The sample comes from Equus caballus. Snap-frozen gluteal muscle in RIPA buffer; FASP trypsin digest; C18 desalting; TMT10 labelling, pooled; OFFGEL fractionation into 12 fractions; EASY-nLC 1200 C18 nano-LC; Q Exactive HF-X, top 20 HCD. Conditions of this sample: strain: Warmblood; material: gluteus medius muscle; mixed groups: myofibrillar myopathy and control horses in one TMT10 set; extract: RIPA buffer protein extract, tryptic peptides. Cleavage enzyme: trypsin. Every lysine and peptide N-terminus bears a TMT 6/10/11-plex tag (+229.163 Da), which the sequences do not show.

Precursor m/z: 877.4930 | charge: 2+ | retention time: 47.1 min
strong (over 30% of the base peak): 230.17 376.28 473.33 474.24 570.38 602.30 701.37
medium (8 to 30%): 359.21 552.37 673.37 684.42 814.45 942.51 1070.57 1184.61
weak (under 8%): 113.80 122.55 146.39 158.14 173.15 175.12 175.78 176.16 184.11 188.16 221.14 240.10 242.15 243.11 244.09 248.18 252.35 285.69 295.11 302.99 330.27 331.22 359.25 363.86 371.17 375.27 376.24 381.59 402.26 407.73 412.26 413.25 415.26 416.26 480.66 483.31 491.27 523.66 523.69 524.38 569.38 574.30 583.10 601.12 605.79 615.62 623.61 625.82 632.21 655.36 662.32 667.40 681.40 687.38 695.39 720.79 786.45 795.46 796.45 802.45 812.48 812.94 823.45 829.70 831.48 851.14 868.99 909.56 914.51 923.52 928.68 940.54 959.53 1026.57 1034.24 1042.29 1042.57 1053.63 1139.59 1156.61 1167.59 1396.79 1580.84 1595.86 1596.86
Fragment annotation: 376.28 -> y1+, 473.33 -> y2+, 570.38 -> y3+, 684.42 -> y4+, 812.48 -> y5+, 940.54 -> y6+, 1053.63 -> y7+, 359.21 -> b1+, 474.24 -> b2+, 602.30 -> b3+, 701.37 -> b4+, 814.45 -> b5+, 942.51 -> b6+, 1070.57 -> b7+, 1184.61 -> b8+, 359.25 -> y1-NH3+, 552.37 -> y3-H2O+, 667.40 -> y4-NH3+, 795.46 -> y5-NH3+, 923.52 -> y6-NH3+, 1167.59 -> b8-NH3+, 331.22 -> a1+, 574.30 -> a3+, 673.37 -> a4+, 786.45 -> a5+, 914.51 -> a6+, 1042.57 -> a7+, 1156.61 -> a8+, 868.99 -> parent-NH3++, 242.15 -> LQ internal, 243.11 -> QN internal, 244.09 -> DQ internal, 371.17 -> QQN internal, 230.17 -> intact tag, 796.45 -> y5-NH3+ isotope
Putative peptide: EDQVLQQNPPK, probability 0.99
Elemental formula: C71[13C]8H130N18[15N]2O24 | Calculated monoisotopic mass: 1752.9776 Da | Precursor error: -3.5 ppm | Explained intensity: 81% | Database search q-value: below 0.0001 | Neutral mass: 1752.971 Da